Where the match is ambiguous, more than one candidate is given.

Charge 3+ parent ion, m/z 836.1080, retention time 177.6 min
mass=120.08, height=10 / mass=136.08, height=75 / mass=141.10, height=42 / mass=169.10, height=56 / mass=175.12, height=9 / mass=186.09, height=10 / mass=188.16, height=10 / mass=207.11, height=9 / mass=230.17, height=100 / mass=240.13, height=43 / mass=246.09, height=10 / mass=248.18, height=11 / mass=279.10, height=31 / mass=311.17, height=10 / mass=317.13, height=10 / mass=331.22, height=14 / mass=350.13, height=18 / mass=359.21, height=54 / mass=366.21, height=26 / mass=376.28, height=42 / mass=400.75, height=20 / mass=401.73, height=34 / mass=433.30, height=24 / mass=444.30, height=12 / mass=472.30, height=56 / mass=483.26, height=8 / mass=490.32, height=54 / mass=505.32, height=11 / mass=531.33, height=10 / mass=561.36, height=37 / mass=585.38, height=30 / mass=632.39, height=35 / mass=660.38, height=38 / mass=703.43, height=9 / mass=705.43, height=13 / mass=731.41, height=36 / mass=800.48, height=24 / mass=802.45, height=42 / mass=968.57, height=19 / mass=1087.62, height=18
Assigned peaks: 376.28 y(1), 433.30 y(2), 490.32 y(3), 561.36 y(4), 632.39 y(5), 703.43 y(6), 800.48 y(7), 400.75 y(7)^2+, 968.57 y(9), 531.33 b(3), 660.38 b(4), 731.41 b(5), 802.45 b(6), 141.10 int. AP-CO, 169.10 int. AP, 186.09 int. NA, 240.13 int. APA, 246.09 int. MN, 279.10 int. YD, 311.17 int. APAA, 317.13 int. AMN, 350.13 int. AYD, 136.08 immonium Y, 230.17 tag ion
Assignment: [+229.1629]-STLEAAYDAAMNAPAPAAAGGK[+229.1629] (99%)
Modifications: a TMT 6/10/11-plex tag on the N-terminus and a TMT 6/10/11-plex tag on K22
Chemical formula: C103[13C]8H178N26[15N]2O35S
Mass error: +3.3 ppm
Cleavages seen: 12 of 21
Order taken from the database: S1-L3, Y7-A13, P14-A15

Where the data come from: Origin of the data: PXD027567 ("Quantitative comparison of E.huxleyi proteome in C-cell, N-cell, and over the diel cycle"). Sampled organism(s): Emiliania huxleyi. The proteins had been digested by trypsin. Instrument: Q Exactive HF, HCD.